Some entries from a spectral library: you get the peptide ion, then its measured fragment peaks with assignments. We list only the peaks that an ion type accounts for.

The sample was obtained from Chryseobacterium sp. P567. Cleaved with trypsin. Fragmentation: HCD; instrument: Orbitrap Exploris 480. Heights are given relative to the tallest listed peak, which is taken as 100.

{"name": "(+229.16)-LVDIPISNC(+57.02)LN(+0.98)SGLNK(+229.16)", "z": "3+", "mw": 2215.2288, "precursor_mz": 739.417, "mass_to_charge": [133.043, 183.149, 211.144, 230.170, 280.165, 298.176, 343.254, 362.113, 376.276, 442.323, 490.319, 557.349, 603.404, 660.424, 670.434, 747.456, 767.486, 844.470, 845.457, 852.575, 862.482, 880.569, 949.591, 967.603, 975.566, 1081.651], "int": [12.3, 9.2, 7.6, 27.3, 5.1, 6.2, 9.5, 5.6, 26.2, 7.2, 39.2, 67.0, 9.6, 39.8, 100.0, 20.0, 12.4, 5.6, 6.4, 5.6, 54.7, 30.7, 4.0, 8.2, 15.1, 5.6], "ion": ["C(cam) immonium", "internal IP-28", "internal IP", "intact tag", "internal PIS-18", "internal PIS", "b1", "internal SNC(+57.02)", "y1", "b2", "y2", "b3", "y3", "y4", "b4", "y5", "b5", "y6-18", "y6-17", "a6", "y6", "b6", "b7-18", "b7", "y7", "b8"]}
Reliability: firm